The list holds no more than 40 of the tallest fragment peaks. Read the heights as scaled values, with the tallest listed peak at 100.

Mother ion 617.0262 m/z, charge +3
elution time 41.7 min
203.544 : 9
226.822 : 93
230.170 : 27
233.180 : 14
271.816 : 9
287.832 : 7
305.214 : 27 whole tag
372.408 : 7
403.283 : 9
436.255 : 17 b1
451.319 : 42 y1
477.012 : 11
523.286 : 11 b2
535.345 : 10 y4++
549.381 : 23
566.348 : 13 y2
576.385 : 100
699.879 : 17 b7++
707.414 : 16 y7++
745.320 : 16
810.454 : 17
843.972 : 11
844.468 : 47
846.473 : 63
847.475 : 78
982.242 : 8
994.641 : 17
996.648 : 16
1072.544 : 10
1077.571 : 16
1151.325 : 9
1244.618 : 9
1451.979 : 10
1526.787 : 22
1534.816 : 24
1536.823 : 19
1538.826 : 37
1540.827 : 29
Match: (tmtpro)-MSQEAK(tmtpro)DK(tmtpro) - 90%
Calculated monoisotopic mass: 1848.0597 Da | Explained intensity: 17% | Backbone bonds with an ion: 5 of 7 | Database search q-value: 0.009 | Protein match: Lon protease (lon, Q6MH16) | Species: Bdellovibrio bacteriovorus | Residues the ladder does not order: Q3-E4, A5-K6

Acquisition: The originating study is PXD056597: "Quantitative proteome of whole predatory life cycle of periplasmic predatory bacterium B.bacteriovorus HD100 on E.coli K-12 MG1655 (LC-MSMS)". The sample was obtained from Bdellovibrio bacteriovorus HD100. The sample: strain: HD100 and K-12 MG1655; material: cell pellet; genotype: wild type; medium: Ca/HEPES buffer. Proteins were cut into peptides with trypsin. Acquisition instrument: Orbitrap Fusion Lumos.